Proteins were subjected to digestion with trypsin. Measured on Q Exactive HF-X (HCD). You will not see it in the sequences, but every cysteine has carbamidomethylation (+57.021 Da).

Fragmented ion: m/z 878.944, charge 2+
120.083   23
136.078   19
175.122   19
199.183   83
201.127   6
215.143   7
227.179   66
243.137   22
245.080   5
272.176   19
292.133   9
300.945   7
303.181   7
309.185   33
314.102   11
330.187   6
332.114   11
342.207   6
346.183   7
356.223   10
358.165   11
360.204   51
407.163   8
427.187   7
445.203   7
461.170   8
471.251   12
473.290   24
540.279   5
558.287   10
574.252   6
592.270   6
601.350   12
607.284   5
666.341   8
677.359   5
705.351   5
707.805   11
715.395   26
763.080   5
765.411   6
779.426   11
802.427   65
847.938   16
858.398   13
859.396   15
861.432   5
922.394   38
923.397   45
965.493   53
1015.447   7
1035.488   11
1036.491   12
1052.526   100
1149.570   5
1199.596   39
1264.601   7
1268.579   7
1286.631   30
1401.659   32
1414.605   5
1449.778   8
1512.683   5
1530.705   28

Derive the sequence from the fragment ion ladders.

The precursor ion at m/z 878.944 carries charge 2+, so its neutral mass is 1755.873 Da.

For the y series, read from the C-terminus and start from water plus a proton (19.018):
y1 175.122: +156.104 = R
y2 303.181: +128.059 = Q
y3 360.204: +57.023 = G
y4 473.290: +113.086 = L/I
y5 601.350: +128.060 = Q
y6 715.395: +114.045 = N
y7 802.427: +87.032 = S
y8 965.493: +163.066 = Y
y9 1052.526: +87.033 = S
y10 1199.596: +147.070 = F
y11 1286.631: +87.035 = S
y12 1401.659: +115.028 = D
y13 1530.705: +129.046 = E
The gap from the last y ion to the whole peptide (MH+) is 226.18, which corresponds to possibly L/I + L/I

b series (read from the N-terminus; start 1.007, a proton):
b2 227.179: +226.172 = possibly L/I + L/I
b3 356.223: +129.044 = E
b4 471.251: +115.028 = D
b5 558.287: +87.036 = S
b6 705.351: +147.064 = F

From these steps alone: (226.172 Da)EDSFSYSNQLGQR. Read L as L or I.

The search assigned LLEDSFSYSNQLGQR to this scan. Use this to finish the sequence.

226.172 Da is LL, whose residues add up to 226.168.
The peptide's calculated mass is 1755.843 Da.

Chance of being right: 0.99
Ions assigned: 120.083 F immonium | 136.078 Y immonium | 175.122 y1 | 199.183 a2 | 215.143 internal LE-CO | 227.179 b2 | 243.137 internal LE | 245.080 internal ED | 303.181 y2 | 314.102 internal EDS-H2O | 332.114 internal EDS | 356.223 b3 | 358.165 internal LED | 360.204 y3 | 471.251 b4 | 473.290 y4 | 540.279 b5-H2O | 558.287 b5 | 601.350 y5 | 677.359 a6 | 705.351 b6 | 715.395 y6 | 802.427 y7 | 965.493 y8 | 1052.526 y9 | 1199.596 y10 | 1286.631 y11 | 1401.659 y12 | 1512.683 y13-H2O | 1530.705 y13